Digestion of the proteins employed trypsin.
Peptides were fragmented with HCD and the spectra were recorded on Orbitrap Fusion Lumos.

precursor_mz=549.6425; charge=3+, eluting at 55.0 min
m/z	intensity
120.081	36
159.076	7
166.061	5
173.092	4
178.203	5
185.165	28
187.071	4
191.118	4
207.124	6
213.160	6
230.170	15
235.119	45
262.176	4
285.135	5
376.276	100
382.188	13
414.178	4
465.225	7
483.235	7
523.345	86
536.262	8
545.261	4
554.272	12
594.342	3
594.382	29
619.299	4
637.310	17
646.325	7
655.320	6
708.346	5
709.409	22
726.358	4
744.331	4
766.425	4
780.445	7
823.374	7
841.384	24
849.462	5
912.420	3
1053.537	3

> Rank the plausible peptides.
  VIPHFTATADAFK[TMT6plex] - almost certain, 99%

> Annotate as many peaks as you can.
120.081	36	imm. F
159.076	7	int AD-CO
166.061	5	unknown
173.092	4	int TA
178.203	5	unknown
185.165	28	a2
187.071	4	int AD
191.118	4	unknown
207.124	6	int PH-CO
213.160	6	b2
230.170	15	intact tag
235.119	45	int PH
262.176	4	y2(2+)
285.135	5	int HF
376.276	100	y1
382.188	13	int PHF
414.178	4	unknown
465.225	7	unknown
483.235	7	int PHFT
523.345	86	y2
536.262	8	unknown
545.261	4	unknown
554.272	12	int PHFTA
594.342	3	b5
594.382	29	y3
619.299	4	unknown
637.310	17	unknown
646.325	7	unknown
655.320	6	int PHFTAT
708.346	5	unknown
709.409	22	y4
726.358	4	unknown
744.331	4	unknown
766.425	4	b7
780.445	7	y5
823.374	7	unknown
841.384	24	unknown
849.462	5	b8-H2O
912.420	3	unknown
1053.537	3	b10